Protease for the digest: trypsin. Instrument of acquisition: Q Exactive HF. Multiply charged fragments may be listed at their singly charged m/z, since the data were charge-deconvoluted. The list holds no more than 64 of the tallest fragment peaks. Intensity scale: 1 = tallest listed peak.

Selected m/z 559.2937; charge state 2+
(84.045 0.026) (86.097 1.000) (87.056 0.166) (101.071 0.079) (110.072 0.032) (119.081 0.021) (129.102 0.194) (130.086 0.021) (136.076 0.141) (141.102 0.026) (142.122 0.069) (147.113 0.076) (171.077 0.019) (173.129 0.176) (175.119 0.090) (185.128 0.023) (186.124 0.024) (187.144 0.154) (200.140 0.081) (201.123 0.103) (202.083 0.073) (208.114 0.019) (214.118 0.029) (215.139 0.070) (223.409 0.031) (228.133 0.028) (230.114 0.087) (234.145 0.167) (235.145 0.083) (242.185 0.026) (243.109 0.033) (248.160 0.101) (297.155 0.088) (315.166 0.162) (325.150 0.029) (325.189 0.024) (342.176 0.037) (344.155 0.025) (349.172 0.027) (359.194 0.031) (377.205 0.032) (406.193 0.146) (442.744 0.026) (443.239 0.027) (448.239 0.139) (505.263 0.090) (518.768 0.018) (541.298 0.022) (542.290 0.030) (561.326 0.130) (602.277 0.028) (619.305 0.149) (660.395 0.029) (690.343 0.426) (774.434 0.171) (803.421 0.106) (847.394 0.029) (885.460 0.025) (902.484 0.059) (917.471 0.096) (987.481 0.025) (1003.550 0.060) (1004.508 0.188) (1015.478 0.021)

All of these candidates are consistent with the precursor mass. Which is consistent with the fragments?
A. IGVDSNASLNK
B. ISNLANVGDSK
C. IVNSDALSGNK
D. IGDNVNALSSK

Candidate B: ISNLANVGDSK. Matches (b and y ions) = 2 for A, 12 for B, 2 for C and 3 for D.

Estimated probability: 0.99
Annotation:
- imm. L/I, 86.097
- y7, 690.343
- y1-H2O, 129.102
- y10, 1004.508
- a2, 173.129
- y2, 234.145
- imm. N, 87.056
- b3, 315.166
- y6, 619.305
- y4, 406.193
- y8, 803.421
- b2, 201.123
- y9, 917.471
- y5, 505.263
- b3-H2O, 297.155
- internal NL-CO, 200.140
- y1, 147.113
- internal SN, 202.083
- internal ANVG, 342.176
- internal NV, 214.118
- internal NL, 228.133
- y6-NH3, 602.277
- y3, 349.172
- y10-NH3, 987.481
- internal NV-CO, 186.124
- internal LA, 185.128
- y1-NH3, 130.086